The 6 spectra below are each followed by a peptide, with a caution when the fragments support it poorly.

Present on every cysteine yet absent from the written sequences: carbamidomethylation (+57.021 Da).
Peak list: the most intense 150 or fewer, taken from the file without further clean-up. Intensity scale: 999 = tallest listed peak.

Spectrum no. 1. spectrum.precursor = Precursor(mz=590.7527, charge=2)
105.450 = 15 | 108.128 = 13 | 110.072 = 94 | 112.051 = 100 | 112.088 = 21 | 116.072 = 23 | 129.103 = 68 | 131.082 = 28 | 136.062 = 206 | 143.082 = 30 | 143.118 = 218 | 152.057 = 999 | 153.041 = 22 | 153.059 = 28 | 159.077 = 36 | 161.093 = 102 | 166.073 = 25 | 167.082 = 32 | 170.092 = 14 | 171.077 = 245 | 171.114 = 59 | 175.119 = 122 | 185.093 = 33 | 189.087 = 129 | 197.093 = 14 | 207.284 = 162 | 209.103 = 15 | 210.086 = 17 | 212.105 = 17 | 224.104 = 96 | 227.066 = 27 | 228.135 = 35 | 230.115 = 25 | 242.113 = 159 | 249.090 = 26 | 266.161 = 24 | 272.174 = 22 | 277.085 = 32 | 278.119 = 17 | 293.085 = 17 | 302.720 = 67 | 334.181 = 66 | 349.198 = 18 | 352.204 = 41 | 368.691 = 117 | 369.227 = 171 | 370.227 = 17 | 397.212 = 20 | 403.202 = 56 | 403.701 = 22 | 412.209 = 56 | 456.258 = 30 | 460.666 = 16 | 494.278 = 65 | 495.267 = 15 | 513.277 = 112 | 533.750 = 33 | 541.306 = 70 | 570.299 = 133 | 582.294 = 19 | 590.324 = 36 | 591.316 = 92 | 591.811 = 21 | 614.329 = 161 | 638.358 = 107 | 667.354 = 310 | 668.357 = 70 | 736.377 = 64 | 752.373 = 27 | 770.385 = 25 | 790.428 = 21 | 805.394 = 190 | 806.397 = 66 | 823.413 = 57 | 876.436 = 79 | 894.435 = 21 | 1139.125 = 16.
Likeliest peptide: TSASS[Phospho]PGGSPPR (99%)
Peak identities: y1 = 175.119, y2 = 272.174, y3 = 369.227, y4 = 456.258, y5 = 513.277, y6 = 570.299, y7 = 667.354, y7++ = 334.181, b2 = 189.087, y3-NH3 = 352.204, y5-H2O = 495.267, y8-H3PO4 = 736.377, y8-H3PO4++ = 368.691, y9-H3PO4 = 823.413, y9-H3PO4++ = 412.209, y10-H3PO4 = 894.435, b2-H2O = 171.077, b3-H2O = 242.113, a2 = 161.093, internal PGG = 212.105, imm(R-NH3) = 112.088, y3 isotope = 370.227, y7 isotope = 668.357

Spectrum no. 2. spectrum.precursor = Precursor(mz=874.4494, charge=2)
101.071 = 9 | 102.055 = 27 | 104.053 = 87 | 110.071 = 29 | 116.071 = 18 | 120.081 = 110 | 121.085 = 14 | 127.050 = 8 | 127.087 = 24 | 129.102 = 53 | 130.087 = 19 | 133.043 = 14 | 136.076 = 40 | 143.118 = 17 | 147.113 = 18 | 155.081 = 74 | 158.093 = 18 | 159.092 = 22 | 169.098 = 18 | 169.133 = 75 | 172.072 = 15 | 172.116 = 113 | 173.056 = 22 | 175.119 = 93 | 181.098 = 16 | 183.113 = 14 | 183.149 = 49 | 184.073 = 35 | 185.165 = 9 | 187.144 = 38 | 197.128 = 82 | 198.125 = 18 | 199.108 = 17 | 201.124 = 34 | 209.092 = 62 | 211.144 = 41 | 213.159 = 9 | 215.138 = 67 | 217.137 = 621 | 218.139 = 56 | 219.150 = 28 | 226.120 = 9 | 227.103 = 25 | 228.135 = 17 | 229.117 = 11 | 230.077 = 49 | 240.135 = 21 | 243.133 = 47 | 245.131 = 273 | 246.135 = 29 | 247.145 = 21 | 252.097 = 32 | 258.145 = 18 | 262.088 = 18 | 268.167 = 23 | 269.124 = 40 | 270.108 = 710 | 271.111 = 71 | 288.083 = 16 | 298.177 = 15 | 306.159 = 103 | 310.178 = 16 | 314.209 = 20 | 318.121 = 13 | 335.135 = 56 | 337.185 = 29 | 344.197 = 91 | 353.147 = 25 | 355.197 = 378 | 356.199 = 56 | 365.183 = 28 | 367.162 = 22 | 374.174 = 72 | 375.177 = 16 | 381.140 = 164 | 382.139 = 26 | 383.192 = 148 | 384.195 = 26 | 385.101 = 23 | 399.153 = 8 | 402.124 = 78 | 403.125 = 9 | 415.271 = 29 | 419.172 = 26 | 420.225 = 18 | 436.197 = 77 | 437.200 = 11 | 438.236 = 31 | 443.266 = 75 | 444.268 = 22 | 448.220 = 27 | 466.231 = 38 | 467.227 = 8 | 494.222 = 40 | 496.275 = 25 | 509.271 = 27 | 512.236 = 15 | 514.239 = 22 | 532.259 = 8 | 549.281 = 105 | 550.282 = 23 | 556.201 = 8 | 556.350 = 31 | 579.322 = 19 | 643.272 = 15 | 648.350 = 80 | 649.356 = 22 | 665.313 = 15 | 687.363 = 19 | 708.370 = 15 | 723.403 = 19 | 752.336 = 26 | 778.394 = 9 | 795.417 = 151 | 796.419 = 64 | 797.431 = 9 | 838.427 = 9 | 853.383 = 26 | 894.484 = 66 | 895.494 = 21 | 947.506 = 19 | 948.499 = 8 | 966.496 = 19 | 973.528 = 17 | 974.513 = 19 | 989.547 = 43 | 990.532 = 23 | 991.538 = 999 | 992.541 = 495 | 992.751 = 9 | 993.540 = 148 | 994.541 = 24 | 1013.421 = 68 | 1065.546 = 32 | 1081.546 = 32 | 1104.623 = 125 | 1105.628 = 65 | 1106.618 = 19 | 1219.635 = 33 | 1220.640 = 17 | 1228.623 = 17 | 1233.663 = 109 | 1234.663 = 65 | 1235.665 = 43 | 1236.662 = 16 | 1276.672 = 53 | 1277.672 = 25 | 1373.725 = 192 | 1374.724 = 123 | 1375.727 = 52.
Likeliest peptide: MLEPGDIPVFVITCR isolated at M+1 (90%)
Peak identities: y1 = 175.119, y3 = 436.197, y4 = 549.281, y5 = 648.350, y6 = 795.417, y7 = 894.484, y8 = 991.538, y8++ = 496.275, y9 = 1104.623, y11 = 1276.672, y12 = 1373.725, y12++ = 687.363, b2 = 245.131, b3 = 374.174, b6 = 643.272, y1-NH3 = 158.093, y2-NH3 = 318.121, y3-NH3 = 419.172, y4-NH3 = 532.259, y6-NH3 = 778.394, y8-H2O = 973.528, y8-NH3 = 974.513, b10-H2O = 1081.546, a2 = 217.137, internal PG-CO = 127.087, internal PG = 155.081, internal PV-CO = 169.133, internal GD = 173.056, internal IP-CO = 183.149, internal VI-CO = 185.165, internal IT-CO = 187.144, internal PV = 197.128, internal EP-CO = 199.108, internal DI-CO = 201.124, internal EP-H2O = 209.092, internal IP = 211.144, internal VI = 213.159, internal IT = 215.138, internal VF-CO = 219.150, internal EP = 227.103, internal DI = 229.117, internal LE = 243.133, internal VF = 247.145, internal PGD = 270.108, internal VIT = 314.209, internal PVF = 344.197, internal PGDI = 383.192, internal EPGD = 399.153, internal PVFV = 443.266, internal PVFVI = 556.350, imm(E) = 102.055, imm(M) = 104.053, imm(F) = 120.081, imm(C(cam)) = 133.043, imm(F) isotope = 121.085, a2 isotope = 218.139, b2 isotope = 246.135, internal PGD isotope = 271.111, b3 isotope = 375.177, internal PGDI isotope = 384.195, y3 isotope = 437.200, internal PVFV isotope = 444.268, y4 isotope = 550.282, y5 isotope = 649.356, y6 isotope = 796.419, y7 isotope = 895.494, y8 isotope = 992.541, y8 2nd isotope = 993.540, y8 3rd isotope = 994.541, y9 isotope = 1105.628, y11 isotope = 1277.672, y12 isotope = 1374.724, y12 2nd isotope = 1375.727

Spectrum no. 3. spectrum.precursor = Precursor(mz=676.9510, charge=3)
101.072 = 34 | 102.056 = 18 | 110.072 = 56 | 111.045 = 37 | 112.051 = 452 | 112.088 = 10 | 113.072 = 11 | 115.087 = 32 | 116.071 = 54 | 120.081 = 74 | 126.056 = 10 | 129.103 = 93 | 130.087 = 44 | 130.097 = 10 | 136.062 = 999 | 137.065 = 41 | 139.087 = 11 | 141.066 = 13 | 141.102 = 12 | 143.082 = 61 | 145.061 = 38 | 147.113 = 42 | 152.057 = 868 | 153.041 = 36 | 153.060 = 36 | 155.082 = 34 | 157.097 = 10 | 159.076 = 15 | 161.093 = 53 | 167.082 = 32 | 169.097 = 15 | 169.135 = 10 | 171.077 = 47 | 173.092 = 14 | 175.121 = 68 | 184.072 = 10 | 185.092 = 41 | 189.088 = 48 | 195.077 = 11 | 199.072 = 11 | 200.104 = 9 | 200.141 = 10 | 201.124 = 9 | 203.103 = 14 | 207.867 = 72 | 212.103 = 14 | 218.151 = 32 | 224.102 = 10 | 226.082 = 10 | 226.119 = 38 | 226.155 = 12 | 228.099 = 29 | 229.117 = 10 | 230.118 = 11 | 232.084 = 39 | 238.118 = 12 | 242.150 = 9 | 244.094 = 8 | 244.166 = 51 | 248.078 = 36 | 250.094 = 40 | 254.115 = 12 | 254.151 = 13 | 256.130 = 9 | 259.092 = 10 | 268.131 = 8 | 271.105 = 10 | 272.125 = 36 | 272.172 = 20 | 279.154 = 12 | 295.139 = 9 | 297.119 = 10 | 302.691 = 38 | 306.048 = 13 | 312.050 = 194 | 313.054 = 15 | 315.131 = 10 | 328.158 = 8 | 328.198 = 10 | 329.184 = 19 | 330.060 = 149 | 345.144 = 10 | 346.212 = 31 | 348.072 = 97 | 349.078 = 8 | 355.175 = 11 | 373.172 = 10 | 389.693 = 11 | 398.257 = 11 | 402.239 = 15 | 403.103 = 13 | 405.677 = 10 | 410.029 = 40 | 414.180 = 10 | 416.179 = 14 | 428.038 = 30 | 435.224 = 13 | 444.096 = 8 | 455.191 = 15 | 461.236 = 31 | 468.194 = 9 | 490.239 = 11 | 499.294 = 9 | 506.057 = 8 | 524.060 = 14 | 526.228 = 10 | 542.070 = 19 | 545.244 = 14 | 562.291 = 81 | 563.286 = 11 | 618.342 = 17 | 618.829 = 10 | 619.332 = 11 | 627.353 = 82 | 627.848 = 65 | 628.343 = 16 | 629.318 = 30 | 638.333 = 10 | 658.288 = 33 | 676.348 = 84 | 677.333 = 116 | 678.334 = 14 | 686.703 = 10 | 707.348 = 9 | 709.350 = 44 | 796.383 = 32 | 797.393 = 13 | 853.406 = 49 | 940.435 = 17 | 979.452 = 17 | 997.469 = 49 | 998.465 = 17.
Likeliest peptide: STTTGS[Phospho]TSGTAGSGSFTDQAK (20%) or STTTGSTSGT[Phospho]AGSGSFTDQAK (15%) or STTTGSTS[Phospho]GTAGSGSFTDQAK (10%) or STTTGST[Phospho]SGTAGSGSFTDQAK (10%)
Too few site-determining ions to place the modification firmly.
Peak identities (best match): y1 = 147.113, y2 = 218.151, y3 = 346.212, y4 = 461.236, y5 = 562.291, y6 = 709.350, y6++ = 355.175, y7 = 796.383, y8 = 853.406, y9 = 940.435, y10 = 997.469, b2 = 189.088, y1-H2O = 129.103, y1-NH3 = 130.087, y2-H2O = 200.141, y2-NH3 = 201.124, y3-H2O = 328.198, y3-NH3 = 329.184, y7-H2O++ = 389.693, y10-H2O = 979.452, b2-H2O = 171.077, b3-H2O = 272.125, b4-H2O = 373.172, a2 = 161.093, imm(Q) = 101.072, imm(F) = 120.081, y7 isotope = 797.393, y10 isotope = 998.465

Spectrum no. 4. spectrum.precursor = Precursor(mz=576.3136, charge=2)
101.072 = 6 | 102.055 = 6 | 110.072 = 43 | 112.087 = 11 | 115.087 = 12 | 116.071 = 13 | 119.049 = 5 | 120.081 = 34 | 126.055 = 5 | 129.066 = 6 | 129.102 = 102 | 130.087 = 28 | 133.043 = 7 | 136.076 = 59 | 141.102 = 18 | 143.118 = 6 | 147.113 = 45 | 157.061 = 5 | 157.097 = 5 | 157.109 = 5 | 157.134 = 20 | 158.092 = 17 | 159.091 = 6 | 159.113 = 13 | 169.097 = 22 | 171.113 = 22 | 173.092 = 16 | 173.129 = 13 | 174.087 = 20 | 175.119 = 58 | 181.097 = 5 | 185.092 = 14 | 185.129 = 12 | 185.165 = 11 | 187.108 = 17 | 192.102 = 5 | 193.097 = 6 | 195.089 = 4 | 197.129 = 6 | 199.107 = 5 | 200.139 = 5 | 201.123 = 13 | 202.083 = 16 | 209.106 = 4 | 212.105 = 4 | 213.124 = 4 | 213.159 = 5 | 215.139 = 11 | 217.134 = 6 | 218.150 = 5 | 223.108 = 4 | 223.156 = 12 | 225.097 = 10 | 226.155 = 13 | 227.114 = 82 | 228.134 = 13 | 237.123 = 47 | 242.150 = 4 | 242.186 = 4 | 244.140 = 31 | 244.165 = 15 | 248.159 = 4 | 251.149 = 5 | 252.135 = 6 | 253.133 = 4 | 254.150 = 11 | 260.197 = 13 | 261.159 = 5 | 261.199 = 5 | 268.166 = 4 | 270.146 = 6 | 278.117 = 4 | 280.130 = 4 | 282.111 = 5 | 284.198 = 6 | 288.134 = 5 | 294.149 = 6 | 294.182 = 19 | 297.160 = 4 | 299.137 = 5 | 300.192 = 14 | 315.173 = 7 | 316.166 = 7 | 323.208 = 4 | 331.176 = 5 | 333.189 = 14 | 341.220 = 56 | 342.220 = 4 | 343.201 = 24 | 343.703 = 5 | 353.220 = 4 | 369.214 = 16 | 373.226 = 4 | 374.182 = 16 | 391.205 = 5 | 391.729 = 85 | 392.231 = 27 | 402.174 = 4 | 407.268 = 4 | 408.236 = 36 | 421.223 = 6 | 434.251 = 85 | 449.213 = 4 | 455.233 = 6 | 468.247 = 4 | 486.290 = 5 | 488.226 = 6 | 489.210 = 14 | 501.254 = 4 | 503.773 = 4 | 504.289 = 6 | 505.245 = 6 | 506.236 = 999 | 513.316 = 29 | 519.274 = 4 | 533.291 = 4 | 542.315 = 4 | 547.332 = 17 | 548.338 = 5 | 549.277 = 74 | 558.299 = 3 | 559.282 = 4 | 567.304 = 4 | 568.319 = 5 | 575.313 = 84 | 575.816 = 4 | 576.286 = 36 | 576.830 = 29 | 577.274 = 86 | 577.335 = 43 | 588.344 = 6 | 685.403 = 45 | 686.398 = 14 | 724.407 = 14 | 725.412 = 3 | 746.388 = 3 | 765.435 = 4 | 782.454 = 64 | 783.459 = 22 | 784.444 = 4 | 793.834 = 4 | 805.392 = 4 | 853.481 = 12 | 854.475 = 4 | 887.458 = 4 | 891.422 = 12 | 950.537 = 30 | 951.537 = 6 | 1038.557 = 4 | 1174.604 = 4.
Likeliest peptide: NSPAPPSVLNR (90%)
Peak identities: y1 = 175.119, y5 = 588.344, y6 = 685.403, y6++ = 343.201, y7 = 782.454, y7++ = 391.729, y8 = 853.481, y9 = 950.537, b2 = 202.083, b3 = 299.137, y1-H2O = 157.109, y1-NH3 = 158.092, y7-NH3 = 765.435, b3-NH3 = 282.111, b5-H2O = 449.213, a2 = 174.087, parent-H2O++ = 567.304, imm(R-NH3) = 112.087, y6++ isotope = 343.703, y7++ isotope = 392.231, y7 isotope = 783.459, y9 isotope = 951.537

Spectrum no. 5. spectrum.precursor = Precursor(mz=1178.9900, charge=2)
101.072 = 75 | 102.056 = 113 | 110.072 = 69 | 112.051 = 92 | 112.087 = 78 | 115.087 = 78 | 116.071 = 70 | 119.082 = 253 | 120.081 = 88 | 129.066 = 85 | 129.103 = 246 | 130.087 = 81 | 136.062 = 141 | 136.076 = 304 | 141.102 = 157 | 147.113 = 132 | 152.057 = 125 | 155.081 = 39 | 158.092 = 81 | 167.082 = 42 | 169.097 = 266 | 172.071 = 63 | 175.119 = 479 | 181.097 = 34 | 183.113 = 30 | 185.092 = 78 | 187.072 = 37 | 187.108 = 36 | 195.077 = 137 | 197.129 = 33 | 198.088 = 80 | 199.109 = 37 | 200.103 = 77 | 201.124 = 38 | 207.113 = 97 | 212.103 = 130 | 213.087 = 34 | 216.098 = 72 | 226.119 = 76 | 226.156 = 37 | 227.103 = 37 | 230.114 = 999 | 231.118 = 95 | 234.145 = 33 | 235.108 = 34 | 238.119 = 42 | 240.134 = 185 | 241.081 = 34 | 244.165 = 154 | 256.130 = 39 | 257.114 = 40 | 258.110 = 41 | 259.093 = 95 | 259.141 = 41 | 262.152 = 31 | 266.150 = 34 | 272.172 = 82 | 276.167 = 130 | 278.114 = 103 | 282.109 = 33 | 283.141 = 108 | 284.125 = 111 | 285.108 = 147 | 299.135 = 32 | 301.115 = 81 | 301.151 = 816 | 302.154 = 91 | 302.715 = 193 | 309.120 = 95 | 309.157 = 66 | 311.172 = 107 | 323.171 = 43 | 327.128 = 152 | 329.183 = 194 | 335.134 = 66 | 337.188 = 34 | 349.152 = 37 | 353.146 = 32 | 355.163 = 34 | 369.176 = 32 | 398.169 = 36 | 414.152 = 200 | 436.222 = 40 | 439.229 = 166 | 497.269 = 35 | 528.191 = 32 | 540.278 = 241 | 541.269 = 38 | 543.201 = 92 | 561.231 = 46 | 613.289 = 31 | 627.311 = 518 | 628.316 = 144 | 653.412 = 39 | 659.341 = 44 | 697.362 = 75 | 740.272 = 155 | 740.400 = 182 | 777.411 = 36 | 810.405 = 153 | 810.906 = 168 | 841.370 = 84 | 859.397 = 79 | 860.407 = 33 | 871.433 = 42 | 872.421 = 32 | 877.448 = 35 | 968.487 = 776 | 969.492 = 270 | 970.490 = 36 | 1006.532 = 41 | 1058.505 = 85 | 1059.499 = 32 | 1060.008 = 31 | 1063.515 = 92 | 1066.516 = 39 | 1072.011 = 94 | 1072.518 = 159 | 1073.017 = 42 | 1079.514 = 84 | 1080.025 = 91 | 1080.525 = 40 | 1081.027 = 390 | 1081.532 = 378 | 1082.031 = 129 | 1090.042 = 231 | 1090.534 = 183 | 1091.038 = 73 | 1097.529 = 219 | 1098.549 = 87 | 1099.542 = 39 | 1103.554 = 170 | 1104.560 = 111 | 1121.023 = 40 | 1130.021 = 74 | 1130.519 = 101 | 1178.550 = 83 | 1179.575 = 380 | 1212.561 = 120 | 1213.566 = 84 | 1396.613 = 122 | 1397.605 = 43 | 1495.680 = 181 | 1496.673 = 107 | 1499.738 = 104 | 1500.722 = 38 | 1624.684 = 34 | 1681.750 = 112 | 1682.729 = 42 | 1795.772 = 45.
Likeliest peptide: TQAYNGEVS[Phospho]DDEPMLSTYTR (99%)
Peak identities: y1 = 175.119, y2 = 276.167, y3 = 439.229, y4 = 540.278, y5 = 627.311, y6 = 740.400, y7 = 871.433, y8 = 968.487, y9 = 1097.529, y10 = 1212.561, b2 = 230.114, b3 = 301.151, y1-NH3 = 158.092, y2-NH3 = 259.141, y9-H2O = 1079.514, y12-H3PO4 = 1396.613, y13-H3PO4 = 1495.680, y15-H3PO4 = 1681.750, y15-H3PO4++ = 841.370, y16-H3PO4 = 1795.772, b2-H2O = 212.103, b2-NH3 = 213.087, b3-H2O = 283.141, b3-NH3 = 284.125, b5-NH3 = 561.231, internal NG = 172.071, internal LS-H2O = 183.113, internal GE = 187.072, internal EP-CO = 199.109, internal QA = 200.103, internal LS = 201.124, internal AY-CO = 207.113, internal EP = 227.103, internal AY = 235.108, internal YN = 278.114, internal NGE = 301.115, internal YNG = 335.134, internal AYN = 349.152, imm(Q) = 101.072, imm(E) = 102.056, imm(R-NH3) = 112.087, imm(Y) = 136.076, b2 isotope = 231.118, b3 isotope = 302.154, y5 isotope = 628.316, y8 isotope = 969.492, y8 2nd isotope = 970.490, y9-H2O isotope = 1080.525, y10 isotope = 1213.566, y12-H3PO4 isotope = 1397.605, y13-H3PO4 isotope = 1496.673

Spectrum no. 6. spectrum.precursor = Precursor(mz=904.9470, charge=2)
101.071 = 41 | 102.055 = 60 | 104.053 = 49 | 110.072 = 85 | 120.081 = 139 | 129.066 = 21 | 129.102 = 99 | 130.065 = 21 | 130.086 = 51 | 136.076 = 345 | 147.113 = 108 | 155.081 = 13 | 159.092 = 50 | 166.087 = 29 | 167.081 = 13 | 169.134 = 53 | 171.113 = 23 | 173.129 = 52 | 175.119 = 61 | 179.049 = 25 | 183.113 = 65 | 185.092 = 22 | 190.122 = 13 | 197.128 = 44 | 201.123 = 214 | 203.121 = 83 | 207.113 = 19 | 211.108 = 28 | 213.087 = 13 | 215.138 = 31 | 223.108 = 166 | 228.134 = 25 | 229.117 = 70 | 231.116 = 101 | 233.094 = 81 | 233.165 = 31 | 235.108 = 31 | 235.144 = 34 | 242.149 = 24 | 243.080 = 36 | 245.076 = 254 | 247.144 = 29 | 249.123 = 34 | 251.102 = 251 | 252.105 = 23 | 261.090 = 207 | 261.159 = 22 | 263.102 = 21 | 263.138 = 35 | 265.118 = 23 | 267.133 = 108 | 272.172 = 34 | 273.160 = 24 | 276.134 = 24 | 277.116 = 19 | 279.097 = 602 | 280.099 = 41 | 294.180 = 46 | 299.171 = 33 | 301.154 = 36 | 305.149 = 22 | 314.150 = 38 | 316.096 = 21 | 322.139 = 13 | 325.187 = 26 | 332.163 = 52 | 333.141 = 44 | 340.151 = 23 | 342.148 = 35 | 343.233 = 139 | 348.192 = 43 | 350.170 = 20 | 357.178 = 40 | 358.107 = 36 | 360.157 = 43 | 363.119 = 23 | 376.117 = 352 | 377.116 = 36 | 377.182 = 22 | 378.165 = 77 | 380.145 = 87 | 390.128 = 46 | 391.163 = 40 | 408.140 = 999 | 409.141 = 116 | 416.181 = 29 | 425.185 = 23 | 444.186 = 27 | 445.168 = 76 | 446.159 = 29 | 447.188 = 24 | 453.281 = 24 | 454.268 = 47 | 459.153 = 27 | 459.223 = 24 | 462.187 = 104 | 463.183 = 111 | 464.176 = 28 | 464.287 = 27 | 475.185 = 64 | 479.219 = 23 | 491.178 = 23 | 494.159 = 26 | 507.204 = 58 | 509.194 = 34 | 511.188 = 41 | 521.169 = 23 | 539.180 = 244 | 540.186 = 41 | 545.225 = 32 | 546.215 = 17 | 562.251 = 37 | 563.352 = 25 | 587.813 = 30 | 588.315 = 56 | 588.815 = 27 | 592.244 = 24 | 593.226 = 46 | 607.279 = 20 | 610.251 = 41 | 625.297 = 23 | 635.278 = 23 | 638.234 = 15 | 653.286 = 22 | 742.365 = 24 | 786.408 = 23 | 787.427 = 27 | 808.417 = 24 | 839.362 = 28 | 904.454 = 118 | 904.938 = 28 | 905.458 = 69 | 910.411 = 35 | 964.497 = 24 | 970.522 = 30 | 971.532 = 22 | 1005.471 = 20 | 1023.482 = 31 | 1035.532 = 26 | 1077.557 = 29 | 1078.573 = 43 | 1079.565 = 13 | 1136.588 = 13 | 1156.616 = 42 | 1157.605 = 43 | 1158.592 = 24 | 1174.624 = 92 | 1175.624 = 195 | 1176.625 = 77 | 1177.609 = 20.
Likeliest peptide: EVEASHWALWEQPVK (90%)
Peak identities: y1 = 147.113, y3 = 343.233, y6 = 786.408, y8 = 970.522, y9 = 1156.616, b2 = 229.117, b6 = 653.286, b7 = 839.362, b8 = 910.411, b9 = 1023.482, y1-H2O = 129.102, y1-NH3 = 130.086, y4-H2O = 453.281, y4-NH3 = 454.268, b2-H2O = 211.108, b3-H2O = 340.151, b6-H2O = 635.278, b9-H2O = 1005.471, a1 = 102.055, a2 = 201.123, imm(Q) = 101.071, imm(H) = 110.072, imm(W) = 159.092, y8 isotope = 971.532

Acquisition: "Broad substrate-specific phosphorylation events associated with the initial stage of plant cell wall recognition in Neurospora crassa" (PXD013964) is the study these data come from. Biological source: Neurospora crassa. Proteins were cut into peptides with trypsin. The instrument in this experiment was Q Exactive.